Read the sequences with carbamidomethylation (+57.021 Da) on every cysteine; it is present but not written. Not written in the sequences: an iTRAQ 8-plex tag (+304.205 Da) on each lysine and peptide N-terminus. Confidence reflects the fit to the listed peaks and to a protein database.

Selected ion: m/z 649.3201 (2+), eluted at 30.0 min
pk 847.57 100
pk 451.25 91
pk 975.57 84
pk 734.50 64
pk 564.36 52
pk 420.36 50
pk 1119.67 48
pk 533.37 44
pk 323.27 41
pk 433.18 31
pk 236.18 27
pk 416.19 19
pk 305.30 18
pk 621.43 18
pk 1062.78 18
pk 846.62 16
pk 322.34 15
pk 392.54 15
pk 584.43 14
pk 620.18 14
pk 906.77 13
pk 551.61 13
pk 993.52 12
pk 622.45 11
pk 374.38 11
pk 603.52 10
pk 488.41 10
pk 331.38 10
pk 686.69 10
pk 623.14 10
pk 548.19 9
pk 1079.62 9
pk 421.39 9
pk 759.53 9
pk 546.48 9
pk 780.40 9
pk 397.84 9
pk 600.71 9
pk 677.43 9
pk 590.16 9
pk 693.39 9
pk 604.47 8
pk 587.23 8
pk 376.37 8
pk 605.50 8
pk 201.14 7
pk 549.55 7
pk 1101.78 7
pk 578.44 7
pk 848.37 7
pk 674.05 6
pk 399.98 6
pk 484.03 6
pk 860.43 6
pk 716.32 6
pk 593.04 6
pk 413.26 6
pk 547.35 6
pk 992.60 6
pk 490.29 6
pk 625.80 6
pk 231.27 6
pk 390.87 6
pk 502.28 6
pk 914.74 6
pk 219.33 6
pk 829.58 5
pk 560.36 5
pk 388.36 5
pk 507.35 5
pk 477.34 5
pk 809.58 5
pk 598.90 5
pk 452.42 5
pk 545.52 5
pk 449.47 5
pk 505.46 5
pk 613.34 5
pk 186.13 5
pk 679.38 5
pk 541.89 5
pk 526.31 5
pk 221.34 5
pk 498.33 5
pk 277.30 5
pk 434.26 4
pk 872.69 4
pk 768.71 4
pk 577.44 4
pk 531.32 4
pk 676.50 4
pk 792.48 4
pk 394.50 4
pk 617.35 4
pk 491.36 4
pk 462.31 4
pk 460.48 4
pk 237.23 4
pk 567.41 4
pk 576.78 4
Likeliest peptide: SGGDILQSGC
Reliability: 99%
Modifications: only the fixed ones
Chemical formula: C45[13C]7H88N15[15N]O20S
Calculated monoisotopic mass: 1296.6287 Da
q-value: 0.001
Order not fixed by the main ion series: S1-G2
Peak identities: {"236.18": "y2", "323.27": "y3", "449.47": "b2", "451.25": "y4", "452.42": "y4+i", "488.41": "b3-H2O", "564.36": "y5", "603.52": "b4-H2O", "621.43": "b4", "677.43": "y6", "734.50": "b5", "792.48": "y7", "829.58": "b6-H2O", "847.57": "b6", "975.57": "b7", "1062.78": "b8", "1101.78": "b9-H2O", "1119.67": "b9"}

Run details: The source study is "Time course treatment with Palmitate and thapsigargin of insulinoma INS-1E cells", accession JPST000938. The sample derives from Rattus rattus. Sample details: material: INS-1E insulinoma cells; strain: INS-1E. The protease here was trypsin. Recorded with CID fragmentation (instrument: LTQ Orbitrap Velos). Expect fragment mass errors of up to 0.5 m/z.